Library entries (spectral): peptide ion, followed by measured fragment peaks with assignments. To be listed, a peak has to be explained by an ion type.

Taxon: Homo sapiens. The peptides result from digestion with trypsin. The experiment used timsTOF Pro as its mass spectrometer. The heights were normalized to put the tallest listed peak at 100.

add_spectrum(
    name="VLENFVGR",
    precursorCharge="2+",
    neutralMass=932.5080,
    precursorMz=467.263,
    mz_values=np.array([324.1956, 331.2094, 461.2516, 478.2785, 575.2961, 592.3231, 721.3616, 834.4483]),
    intensity_values=np.array([1.9, 4.3, 5.7, 20.3, 7.7, 55.4, 100.0, 40.9]),
    annotation=["b3-H2O", "y3", "y4-NH3", "y4", "y5-NH3", "y5", "y6", "y7"]
)
How sure: high, 99%

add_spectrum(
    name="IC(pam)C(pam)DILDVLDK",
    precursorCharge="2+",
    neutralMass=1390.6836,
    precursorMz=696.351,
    mz_values=np.array([260.1412, 288.1393, 375.2219, 464.1285, 474.2954, 577.2164, 589.3181, 639.8093, 690.2960, 702.4037, 815.4845, 930.5167, 1104.5610, 1278.6035]),
    intensity_values=np.array([19.7, 12.3, 19.5, 23.5, 28.0, 27.4, 25.0, 60.1, 15.8, 46.2, 36.5, 66.7, 100.0, 21.3]),
    annotation=["a2", "b2", "y3", "int C(pam)C(pam)D", "y4", "b4", "y5", "y10^2", "b5", "y6", "y7", "y8", "y9", "y10"]
)
How sure: high, 99%

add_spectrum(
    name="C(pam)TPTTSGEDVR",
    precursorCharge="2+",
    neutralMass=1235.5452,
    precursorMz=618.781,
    mz_values=np.array([274.1881, 276.1007, 389.2193, 472.2302, 481.2342, 575.2784, 662.3093, 763.3601, 846.3951, 847.3832, 864.4103, 943.4443, 944.4427, 961.4608, 1062.5137]),
    intensity_values=np.array([12.7, 5.2, 2.6, 3.4, 31.7, 7.4, 14.9, 31.5, 2.8, 2.3, 24.8, 4.1, 5.9, 100.0, 2.7]),
    annotation=["y2", "b2", "y3", "y9-H2O^2", "y9^2", "y5", "y6", "y7", "y8-H2O", "y8-NH3", "y8", "y9-H2O", "y9-NH3", "y9", "y10"]
)
How sure: high, 99%

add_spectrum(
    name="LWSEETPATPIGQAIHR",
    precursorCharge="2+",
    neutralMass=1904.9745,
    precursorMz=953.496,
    mz_values=np.array([272.1725, 496.2998, 496.7852, 580.8295, 581.3341, 617.2968, 624.3568, 645.2924, 681.3741, 728.3256, 746.3434, 803.9175, 891.5183, 896.9420, 944.9948, 992.5770, 1015.4606, 1160.6552, 1261.6910]),
    intensity_values=np.array([12.0, 10.0, 9.0, 13.3, 17.5, 23.3, 8.9, 14.6, 13.9, 14.2, 34.5, 17.7, 83.3, 14.3, 13.7, 12.9, 10.8, 100.0, 14.0]),
    annotation=["a2", "y4", "y9^2", "y11^2", "y11^2 13C", "a5", "y5", "b5", "y6", "b6-H2O", "b6", "y15^2", "y8", "y16^2", "precursor-NH3^2", "y9", "b9", "y11", "y12"]
)
How sure: high, 99%